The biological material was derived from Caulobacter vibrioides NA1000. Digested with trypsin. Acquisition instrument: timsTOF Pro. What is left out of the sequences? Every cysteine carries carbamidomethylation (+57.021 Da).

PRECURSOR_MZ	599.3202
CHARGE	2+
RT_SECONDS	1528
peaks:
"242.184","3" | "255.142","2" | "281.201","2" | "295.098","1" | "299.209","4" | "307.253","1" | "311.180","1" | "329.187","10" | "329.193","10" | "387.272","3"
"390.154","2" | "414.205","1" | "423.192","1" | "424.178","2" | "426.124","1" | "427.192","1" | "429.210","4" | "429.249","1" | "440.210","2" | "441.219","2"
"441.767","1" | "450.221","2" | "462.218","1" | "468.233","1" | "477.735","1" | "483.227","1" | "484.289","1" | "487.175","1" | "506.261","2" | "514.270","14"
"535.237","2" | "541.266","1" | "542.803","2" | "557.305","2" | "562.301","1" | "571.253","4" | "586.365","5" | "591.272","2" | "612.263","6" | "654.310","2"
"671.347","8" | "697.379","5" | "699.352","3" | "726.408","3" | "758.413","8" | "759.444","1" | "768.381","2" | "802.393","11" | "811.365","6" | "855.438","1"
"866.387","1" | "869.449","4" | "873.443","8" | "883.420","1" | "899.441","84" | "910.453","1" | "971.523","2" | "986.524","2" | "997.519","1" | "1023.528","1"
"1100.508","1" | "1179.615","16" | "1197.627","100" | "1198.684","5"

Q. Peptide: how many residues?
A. Residues: 11.

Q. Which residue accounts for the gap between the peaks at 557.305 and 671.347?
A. The spacing of 114.042 matches asparagine (N), whose residue mass is 114.043.

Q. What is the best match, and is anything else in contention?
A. GLKPMNLDGPR
Certainty: 90%

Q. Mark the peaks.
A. y8 899.441 | y9++ 514.270 | y7 802.393 | y3 329.193 | y6 671.347 | PMNLD internal 571.253 | b8 869.449 | b3 299.209 | y8-H2O++ 441.219 | y5 557.305 | y8++ 450.221 | b3-H2O 281.201 | y2-NH3 255.142 | b10 1023.528 | y4-NH3 427.192 | y3-H2O 311.180 | y10-NH3++ 562.301

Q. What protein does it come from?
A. histidine kinase (CCNA_02587, A0A0H3CAX2), residues 339 to 349.

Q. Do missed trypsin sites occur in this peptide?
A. Missed sites: 0.

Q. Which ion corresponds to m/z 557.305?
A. The peak at m/z 557.305 is the ion y5, which here means the last 5 residues (LDGPR), charge 1+.